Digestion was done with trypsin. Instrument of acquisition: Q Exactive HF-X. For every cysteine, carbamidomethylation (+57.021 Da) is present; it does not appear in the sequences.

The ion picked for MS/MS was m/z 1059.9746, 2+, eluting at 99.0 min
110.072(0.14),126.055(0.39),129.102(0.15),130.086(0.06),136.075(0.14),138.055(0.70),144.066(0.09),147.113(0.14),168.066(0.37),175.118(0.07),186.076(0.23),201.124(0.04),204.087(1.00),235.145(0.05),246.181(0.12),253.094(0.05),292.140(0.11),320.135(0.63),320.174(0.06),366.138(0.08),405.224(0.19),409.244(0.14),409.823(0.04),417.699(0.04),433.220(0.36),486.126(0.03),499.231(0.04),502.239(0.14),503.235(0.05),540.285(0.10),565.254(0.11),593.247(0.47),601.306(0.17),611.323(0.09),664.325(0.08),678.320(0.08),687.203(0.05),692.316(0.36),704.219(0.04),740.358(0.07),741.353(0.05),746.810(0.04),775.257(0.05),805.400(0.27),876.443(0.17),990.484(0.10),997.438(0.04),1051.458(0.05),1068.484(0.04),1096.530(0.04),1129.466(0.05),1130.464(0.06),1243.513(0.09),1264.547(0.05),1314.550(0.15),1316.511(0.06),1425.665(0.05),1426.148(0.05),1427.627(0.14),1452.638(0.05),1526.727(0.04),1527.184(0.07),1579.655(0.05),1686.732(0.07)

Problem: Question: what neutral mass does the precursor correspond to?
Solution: Take the m/z, subtract 1.00728, multiply what remains by 2, and you get 2117.935 Da.

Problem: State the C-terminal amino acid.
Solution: Lysine, written K.

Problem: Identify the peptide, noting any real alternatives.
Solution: [-17.0265]-QAHLCVLANNCDEAMYVK [almost certain, 99%]

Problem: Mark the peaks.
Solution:
110.07,Imm-H
129.10,y1-H2O
130.09,y1-NH3
136.08,Imm-Y
147.11,y1
246.18,y2
292.14,a3
320.14,b3
405.22,a4
409.24,y3
433.22,b4
540.29,y4
565.25,a5
593.25,b5
611.32,y5
664.33,a6
692.32,b6
740.36,y6
805.40,b7
876.44,b8
990.48,b9
1051.46,precursor-NH3++
1129.47,y9
1130.46,y9 iso1
1243.51,y10
1264.55,b11
1314.55,y11
1427.63,y12
1579.66,b14
1686.73,y14

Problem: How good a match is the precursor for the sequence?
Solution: The error is +0.7 ppm relative to the theoretical m/z of 1059.9739.